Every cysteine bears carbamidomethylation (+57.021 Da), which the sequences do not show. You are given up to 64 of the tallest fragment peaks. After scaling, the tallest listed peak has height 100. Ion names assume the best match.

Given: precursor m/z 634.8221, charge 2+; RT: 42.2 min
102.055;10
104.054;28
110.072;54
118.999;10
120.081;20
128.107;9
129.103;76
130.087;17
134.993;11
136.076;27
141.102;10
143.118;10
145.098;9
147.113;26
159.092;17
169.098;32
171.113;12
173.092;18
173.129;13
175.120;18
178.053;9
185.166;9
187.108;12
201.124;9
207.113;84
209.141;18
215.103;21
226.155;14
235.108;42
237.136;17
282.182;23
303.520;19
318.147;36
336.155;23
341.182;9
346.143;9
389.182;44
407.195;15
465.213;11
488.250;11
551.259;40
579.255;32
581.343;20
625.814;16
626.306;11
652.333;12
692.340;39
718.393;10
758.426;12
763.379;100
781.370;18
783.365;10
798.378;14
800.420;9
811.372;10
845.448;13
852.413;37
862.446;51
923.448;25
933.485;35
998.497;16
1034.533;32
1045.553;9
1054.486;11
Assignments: y1 +K = 147.11 | y4 +CAS = 465.21 | y5 +N = 579.26 | y6 +I = 692.34 | y7 +A = 763.38 | y8 +V = 862.45 | y9 +A = 933.49 | y10 +T = 1034.53 | b2 +SF = 235.11 | b3 +T = 336.16 | b4 +A = 407.20 | y1-H2O = 129.10 | y1-NH3 = 130.09 | b3-H2O = 318.15 | b4-H2O = 389.18 | b5-H2O = 488.25 | a2 = 207.11 | prec-H2O^2 = 625.81 | prec-NH3^2 = 626.31 | int AV-CO = 143.12 | int TA-CO = 145.10 | int AV = 171.11 | int TA = 173.09 | immonium F = 120.08
Assignment: SFTAVAINCASK
Confidence: 0.99
Error: +5.2 ppm
Share of listed intensity explained: 53%
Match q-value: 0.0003
Protein: Inositol-1-monophosphatase (KB449_25045, A0ABT6TN08)
Residues whose order the peaks leave open: S1-F2, C9-S11

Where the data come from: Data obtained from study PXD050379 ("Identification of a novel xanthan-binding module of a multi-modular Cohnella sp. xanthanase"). Source species: Cohnella sp. Sample conditions: strain: 56 VKM B-36720; genome: JAZDQE000000000; material: culture supernatant (secretome); extract: in-gel tryptic digest. The protein sample was treated with trypsin for digestion. The spectra come from Q Exactive HF, and fragmentation was by HCD.